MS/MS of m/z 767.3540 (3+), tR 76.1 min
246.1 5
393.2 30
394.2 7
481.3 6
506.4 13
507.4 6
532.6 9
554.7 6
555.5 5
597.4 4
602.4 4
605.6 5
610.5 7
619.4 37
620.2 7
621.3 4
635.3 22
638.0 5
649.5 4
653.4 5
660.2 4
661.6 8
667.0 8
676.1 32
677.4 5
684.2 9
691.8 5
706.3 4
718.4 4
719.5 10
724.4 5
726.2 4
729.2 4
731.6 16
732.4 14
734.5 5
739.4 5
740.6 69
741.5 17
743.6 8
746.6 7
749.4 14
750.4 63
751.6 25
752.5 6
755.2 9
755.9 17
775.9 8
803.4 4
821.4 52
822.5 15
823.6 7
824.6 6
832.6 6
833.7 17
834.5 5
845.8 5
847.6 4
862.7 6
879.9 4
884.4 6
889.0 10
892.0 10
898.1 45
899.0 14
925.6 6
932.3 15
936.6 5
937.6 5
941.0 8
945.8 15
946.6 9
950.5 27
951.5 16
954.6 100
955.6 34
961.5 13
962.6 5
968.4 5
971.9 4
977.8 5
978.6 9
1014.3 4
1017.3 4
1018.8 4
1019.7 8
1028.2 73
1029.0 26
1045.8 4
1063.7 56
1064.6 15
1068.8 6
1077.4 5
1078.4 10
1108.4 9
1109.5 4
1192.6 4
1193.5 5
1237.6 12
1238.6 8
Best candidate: ALDRDM[+15.9949]NEFELEADELFAR
Confidence in the match: 99%
Mods: oxidation on M6 | Monoisotopic mass: 2299.0427 Da | Precursor mass error: -1.1 ppm | Intensity explained: 61% | Protein: Peptide deformylase (def, A0A1M6EXK0) | Residues: 109-127 | Measured neutral mass: 2299.040 Da | Order not shown by the fragments: A1-M6, N7-E8, A18-R19
Marked peaks:
ion	m/z
y2	246.1
y3	393.2
y4	506.4
y5	635.3
y6	750.4
y7	821.4
y8	950.5
y9 2+	532.6
y10	1192.6
b6	718.4
b8	961.5
b9	1108.4
b10	1237.6
b10 2+	619.4
b11 2+	676.1
b12 2+	740.6
b13 2+	775.9
b14 2+	833.7
b15 2+	898.1
b16 2+	954.6
b17 2+	1028.2
y7-H2O	803.4
b12-H2O 2+	731.6
b15-H2O 2+	889.0
b18 2+ or y9	1063.7
y3 isotope	394.2
y6 isotope	751.6
y7 isotope	822.5
y8 isotope	951.5
b8 isotope	962.6
b9 isotope	1109.5
b10 isotope	1238.6

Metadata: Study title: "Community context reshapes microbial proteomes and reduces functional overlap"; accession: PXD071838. Seven gut bacterial species were grown in YCFA medium with wheat straw fiber or fructose as single cultures, pairwise cultures and four-member consortia to test how community partners reshape each species' proteome. Cell pellets and culture supernatants were profiled by GeLC-MS/MS or fractionated shotgun proteomics. The proteins underwent trypsin digestion. Fragmentation by CID. Expect fragment mass errors of up to 0.5 m/z.